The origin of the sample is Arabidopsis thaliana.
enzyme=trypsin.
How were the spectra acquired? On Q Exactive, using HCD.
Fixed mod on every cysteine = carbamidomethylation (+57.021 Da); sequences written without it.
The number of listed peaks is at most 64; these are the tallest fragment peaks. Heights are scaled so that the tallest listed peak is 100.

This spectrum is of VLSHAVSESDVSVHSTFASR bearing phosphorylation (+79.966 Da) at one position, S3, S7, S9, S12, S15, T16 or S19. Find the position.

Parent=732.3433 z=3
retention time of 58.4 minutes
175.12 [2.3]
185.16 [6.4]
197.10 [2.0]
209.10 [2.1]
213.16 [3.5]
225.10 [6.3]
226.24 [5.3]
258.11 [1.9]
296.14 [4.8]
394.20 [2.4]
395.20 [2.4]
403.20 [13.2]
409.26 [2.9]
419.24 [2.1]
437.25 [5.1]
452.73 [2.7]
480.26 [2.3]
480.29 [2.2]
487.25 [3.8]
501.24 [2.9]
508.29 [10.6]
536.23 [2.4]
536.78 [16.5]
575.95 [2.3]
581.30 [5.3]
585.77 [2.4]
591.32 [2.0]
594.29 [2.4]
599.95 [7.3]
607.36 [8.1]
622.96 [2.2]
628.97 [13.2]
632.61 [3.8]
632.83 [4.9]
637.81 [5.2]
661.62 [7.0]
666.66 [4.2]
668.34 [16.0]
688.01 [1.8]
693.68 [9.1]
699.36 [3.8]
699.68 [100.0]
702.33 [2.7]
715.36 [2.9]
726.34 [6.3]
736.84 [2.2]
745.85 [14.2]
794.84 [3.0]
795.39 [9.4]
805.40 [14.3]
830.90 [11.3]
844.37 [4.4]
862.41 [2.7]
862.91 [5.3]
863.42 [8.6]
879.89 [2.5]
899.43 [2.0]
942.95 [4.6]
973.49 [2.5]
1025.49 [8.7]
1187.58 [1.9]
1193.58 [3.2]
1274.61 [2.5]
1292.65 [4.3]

Modified at S12: VLSHAVSESDVS(ph)VHSTFASR. There is a fit between y9++ at 536.23, y10++ at 585.77 and b10 at 1025.49 and S12, and none between y9++ at 536.23, y10++ at 585.77 and b10 at 1025.49 and S9. y7++ at 403.20, y6 at 668.34 and y7 at 805.40 will fit S12 but will not fit S15. Localization to S12 is in line with y7++ at 403.20, y6 at 668.34 and y7 at 805.40; localization to T16 is not.

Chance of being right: 0.99
Assigned peaks: 175.12 (y1); 480.26 (y4); 581.30 (y5); 668.34 (y6); 805.40 (y7); 403.20 (y7++); 452.73 (y8++); 536.23 (y9++); 585.77 (y10++); 794.84 (y14++); 844.37 (y15++); 879.89 (y16++); 632.61 (y17+++); 661.62 (y18+++); 213.16 (b2); 437.25 (b4); 508.29 (b5); 607.36 (b6); 1025.49 (b10); 394.20 (y7-H2O++); 973.49 (y9-H3PO4); 487.25 (y9-H3PO4++); 536.78 (y10-H3PO4++); 1187.58 (y11-H3PO4); 594.29 (y11-H3PO4++); 1274.61 (y12-H3PO4); 637.81 (y12-H3PO4++); 702.33 (y13-H3PO4++); 745.85 (y14-H3PO4++); 795.39 (y15-H3PO4++); 830.90 (y16-H3PO4++); 899.43 (y17-H3PO4++); 942.95 (y18-H3PO4++); 419.24 (b4-H2O); 1193.58 (b12-H3PO4); 1292.65 (b13-H3PO4); 715.36 (b14-H3PO4++); 185.16 (a2); 409.26 (a4); 480.29 (a5); 699.68 (prec-H3PO4+++); 726.34 (prec-H2O+++); 197.10 (int(SH-CO)); 209.10 (int(HA)); 225.10 (int(SH)); 296.14 (int(SHA)); 395.20 (int(SHAV))